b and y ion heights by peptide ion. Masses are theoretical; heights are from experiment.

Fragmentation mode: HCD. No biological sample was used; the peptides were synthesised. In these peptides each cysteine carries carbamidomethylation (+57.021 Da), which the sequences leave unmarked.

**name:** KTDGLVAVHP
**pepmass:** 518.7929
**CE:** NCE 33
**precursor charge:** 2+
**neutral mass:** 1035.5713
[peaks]
> mz 921.515 abund 14 b9
> mz 908.484 abund 23 y9
> mz 807.436 abund 17 y8
> mz 784.456 abund 80 b8
> mz 685.388 abund 32 b7
> mz 614.351 abund 19 b6
> mz 461.261 abund 30 b9^2
> mz 423.235 abund 10 y4
> mz 258.145 abund 7 b5^2
> mz 253.130 abund 30 y2
> mz 230.150 abund 12 b2
> mz 116.071 abund 100 y1

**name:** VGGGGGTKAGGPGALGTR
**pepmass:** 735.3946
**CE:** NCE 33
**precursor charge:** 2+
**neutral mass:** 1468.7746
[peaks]
> mz 1370.714 abund 3 y17
> mz 1313.692 abund 2 y16
> mz 1295.670 abund 1 b17
> mz 1256.671 abund 1 y15
> mz 1199.649 abund 3 y14
> mz 1194.623 abund 1 b16
> mz 1142.628 abund 5 y13
> mz 1137.601 abund 4 b15
> mz 1085.606 abund 8 y12
> mz 1024.517 abund 4 b14
> mz 984.559 abund 34 y11
> mz 856.464 abund 100 y10
> mz 799.406 abund 6 b11
> mz 785.426 abund 87 y9
> mz 742.384 abund 7 b10
> mz 728.405 abund 24 y8
> mz 685.860 abund 70 y17^2
> mz 685.363 abund 21 b9
> mz 671.383 abund 21 y7
> mz 657.350 abund 37 y16^2
> mz 648.339 abund 4 b17^2
> mz 628.839 abund 11 y15^2
> mz 614.326 abund 13 b8
> mz 600.328 abund 11 y14^2
> mz 574.331 abund 3 y6
> mz 571.817 abund 8 y13^2
> mz 569.304 abund 1 b15^2
> mz 543.307 abund 4 y12^2
> mz 517.309 abund 3 y5
> mz 512.762 abund 1 b14^2
> mz 492.783 abund 12 y11^2
> mz 486.231 abund 6 b7
> mz 446.272 abund 11 y4
> mz 385.183 abund 3 b6
> mz 333.188 abund 12 y3
> mz 328.162 abund 2 b5
> mz 276.167 abund 3 y2
> mz 271.140 abund 2 b4
> mz 175.119 abund 10 y1
> mz 157.097 abund 2 b2

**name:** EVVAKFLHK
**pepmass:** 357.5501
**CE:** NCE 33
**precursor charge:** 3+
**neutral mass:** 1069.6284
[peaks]
> mz 743.456 abund 34 y6
> mz 672.419 abund 36 y5
> mz 544.324 abund 100 y4
> mz 527.319 abund 17 b5
> mz 421.766 abund 16 y7^2
> mz 399.224 abund 15 b4
> mz 397.256 abund 29 y3
> mz 372.232 abund 42 y6^2
> mz 336.713 abund 15 y5^2
> mz 284.172 abund 86 y2
> mz 229.118 abund 90 b2
> mz 147.113 abund 70 y1

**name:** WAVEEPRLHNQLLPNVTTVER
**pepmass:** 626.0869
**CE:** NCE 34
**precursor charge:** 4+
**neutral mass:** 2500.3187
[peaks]
> mz 1232.617 abund 5 b10
> mz 1118.574 abund 9 b9
> mz 1028.573 abund 8 y9
> mz 949.008 abund 3 b16^2
> mz 915.489 abund 100 y8
> mz 899.473 abund 13 b15^2
> mz 818.437 abund 19 y7
> mz 793.926 abund 21 b13^2
> mz 772.420 abund 5 y20^3
> mz 737.383 abund 35 b12^2
> mz 704.394 abund 23 y6
> mz 680.841 abund 55 b11^2
> mz 616.812 abund 17 b10^2
> mz 605.325 abund 84 y5
> mz 559.791 abund 8 b9^2
> mz 504.278 abund 53 y4
> mz 491.925 abund 7 b12^3
> mz 458.248 abund 24 y8^2
> mz 454.230 abund 12 b11^3
> mz 411.544 abund 10 b10^3
> mz 403.230 abund 16 y3
> mz 357.192 abund 6 b3
> mz 304.162 abund 8 y2
> mz 258.124 abund 36 b2
> mz 175.119 abund 26 y1

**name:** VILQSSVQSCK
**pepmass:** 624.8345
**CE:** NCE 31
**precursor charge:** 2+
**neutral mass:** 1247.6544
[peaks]
> mz 1036.509 abund 77 y9
> mz 923.425 abund 53 y8
> mz 795.367 abund 100 y7
> mz 708.334 abund 30 y6
> mz 621.302 abund 10 y5
> mz 522.234 abund 20 y4
> mz 518.758 abund 15 y9^2
> mz 462.216 abund 11 y8^2
> mz 394.175 abund 25 y3
> mz 326.244 abund 10 b3
> mz 307.143 abund 10 y2
> mz 213.160 abund 85 b2
> mz 147.113 abund 20 y1

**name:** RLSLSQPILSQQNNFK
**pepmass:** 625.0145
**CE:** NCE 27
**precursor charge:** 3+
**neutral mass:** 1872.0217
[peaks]
> mz 1223.711 abund 1 b11
> mz 1188.637 abund 8 y10
> mz 1095.652 abund 2 b10
> mz 1091.584 abund 3 y9
> mz 1008.620 abund 5 b9
> mz 978.500 abund 48 y8
> mz 895.536 abund 21 b8
> mz 865.416 abund 44 y7
> mz 863.965 abund 1 b15^2
> mz 790.431 abund 1 b14^2
> mz 782.452 abund 1 b7
> mz 778.384 abund 9 y6
> mz 733.410 abund 1 b13^2
> mz 685.399 abund 100 b6
> mz 676.388 abund 1 b12^2
> mz 650.326 abund 11 y5
> mz 612.359 abund 1 b11^2
> mz 594.822 abund 20 y10^2
> mz 557.341 abund 7 b5
> mz 548.330 abund 2 b10^2
> mz 522.267 abund 7 y4
> mz 504.814 abund 4 b9^2
> mz 489.754 abund 4 y8^2
> mz 470.309 abund 8 b4
> mz 448.272 abund 9 b8^2
> mz 433.212 abund 3 y7^2
> mz 408.224 abund 2 y3
> mz 391.730 abund 25 b7^2
> mz 389.696 abund 2 y6^2
> mz 357.224 abund 2 b3
> mz 343.203 abund 6 b6^2
> mz 294.181 abund 3 y2
> mz 279.174 abund 1 b5^2
> mz 235.658 abund 1 b4^2
> mz 147.113 abund 4 y1

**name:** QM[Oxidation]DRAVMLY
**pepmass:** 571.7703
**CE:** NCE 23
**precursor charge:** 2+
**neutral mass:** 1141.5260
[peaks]
> mz 1014.475 abund 3 y8
> mz 961.459 abund 55 b8
> mz 867.439 abund 8 y7
> mz 848.375 abund 100 b7
> mz 717.335 abund 38 b6
> mz 618.266 abund 5 b5
> mz 481.233 abund 88 b8^2
> mz 426.206 abund 16 y3
> mz 424.691 abund 83 b7^2
> mz 359.171 abund 11 b6^2
> mz 295.165 abund 60 y2
> mz 276.101 abund 2 b2
> mz 182.081 abund 81 y1

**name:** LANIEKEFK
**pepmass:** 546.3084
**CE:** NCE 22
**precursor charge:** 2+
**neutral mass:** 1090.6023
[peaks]
> mz 978.525 abund 12 y8
> mz 945.504 abund 18 b8
> mz 907.488 abund 54 y7
> mz 798.436 abund 68 b7
> mz 793.445 abund 23 y6
> mz 680.361 abund 43 y5
> mz 669.393 abund 5 b6
> mz 551.319 abund 22 y4
> mz 541.298 abund 13 b5
> mz 489.766 abund 71 y8^2
> mz 454.248 abund 100 y7^2
> mz 423.224 abund 7 y3
> mz 412.255 abund 11 b4
> mz 299.171 abund 32 b3
> mz 294.181 abund 91 y2
> mz 185.128 abund 36 b2
> mz 147.113 abund 19 y1

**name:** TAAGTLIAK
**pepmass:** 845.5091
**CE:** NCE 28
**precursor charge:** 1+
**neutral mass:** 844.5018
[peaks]
> mz 744.461 abund 6 y8
> mz 699.404 abund 23 b8
> mz 673.424 abund 40 y7
> mz 628.366 abund 59 b7
> mz 602.387 abund 32 y6
> mz 545.366 abund 13 y5
> mz 515.282 abund 100 b6
> mz 444.318 abund 34 y4
> mz 402.198 abund 29 b5
> mz 331.234 abund 54 y3
> mz 301.151 abund 10 b4
> mz 218.150 abund 17 y2
> mz 147.113 abund 7 y1

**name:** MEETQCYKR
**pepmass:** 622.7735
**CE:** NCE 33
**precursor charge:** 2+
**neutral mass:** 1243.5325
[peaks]
> mz 1113.499 abund 46 y8
> mz 984.457 abund 100 y7
> mz 855.414 abund 78 y6
> mz 754.366 abund 39 y5
> mz 626.308 abund 45 y4
> mz 557.253 abund 34 y8^2
> mz 492.732 abund 34 y7^2
> mz 466.277 abund 16 y3
> mz 428.211 abund 23 y6^2
> mz 390.133 abund 25 b3
> mz 303.214 abund 14 y2
> mz 261.090 abund 83 b2
> mz 175.119 abund 39 y1

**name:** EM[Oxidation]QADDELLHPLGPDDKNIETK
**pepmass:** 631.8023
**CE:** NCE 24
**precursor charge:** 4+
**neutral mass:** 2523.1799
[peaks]
> mz 845.462 abund 7 y15^2
> mz 788.920 abund 9 y14^2
> mz 750.041 abund 46 y20^3
> mz 732.378 abund 25 y13^2
> mz 707.355 abund 83 y19^3
> mz 683.676 abund 100 y18^3
> mz 663.849 abund 45 y12^2
> mz 645.334 abund 36 y17^3
> mz 604.330 abund 6 y5
> mz 563.977 abund 8 y15^3
> mz 558.780 abund 25 y10^2
> mz 526.282 abund 6 y14^3
> mz 424.230 abund 38 y7^2
> mz 277.085 abund 8 b2
> mz 248.160 abund 19 y2
> mz 147.113 abund 16 y1

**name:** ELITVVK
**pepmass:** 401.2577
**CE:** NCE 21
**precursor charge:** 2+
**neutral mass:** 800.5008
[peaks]
> mz 672.465 abund 2 y6
> mz 559.381 abund 46 y5
> mz 446.297 abund 100 y4
> mz 345.250 abund 26 y3
> mz 336.736 abund 2 y6^2
> mz 280.194 abund 28 y5^2
> mz 246.181 abund 24 y2
> mz 243.134 abund 7 b2
> mz 223.652 abund 1 y4^2
> mz 147.113 abund 14 y1

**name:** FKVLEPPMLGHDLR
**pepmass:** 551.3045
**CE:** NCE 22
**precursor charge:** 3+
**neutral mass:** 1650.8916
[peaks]
> mz 1112.617 abund 1 b10
> mz 1035.540 abund 1 y9
> mz 942.512 abund 1 b8
> mz 938.488 abund 1 y8
> mz 841.435 abund 1 y7
> mz 752.919 abund 1 y13^2
> mz 739.397 abund 1 b13^2
> mz 714.419 abund 1 b6
> mz 710.394 abund 1 y6
> mz 688.871 abund 100 y12^2
> mz 682.855 abund 4 b12^2
> mz 639.337 abund 31 y11^2
> mz 617.366 abund 2 b5
> mz 597.310 abund 3 y5
> mz 582.795 abund 3 y10^2
> mz 540.289 abund 2 y4
> mz 528.302 abund 1 b9^2
> mz 518.274 abund 22 y9^2
> mz 488.323 abund 1 b4
> mz 469.747 abund 1 y8^2
> mz 406.239 abund 1 b7^2
> mz 403.230 abund 1 y3
> mz 375.239 abund 3 b3
> mz 357.713 abund 1 b6^2
> mz 355.701 abund 1 y6^2
> mz 299.159 abund 1 y5^2
> mz 288.203 abund 5 y2
> mz 276.171 abund 10 b2
> mz 270.648 abund 1 y4^2
> mz 175.119 abund 1 y1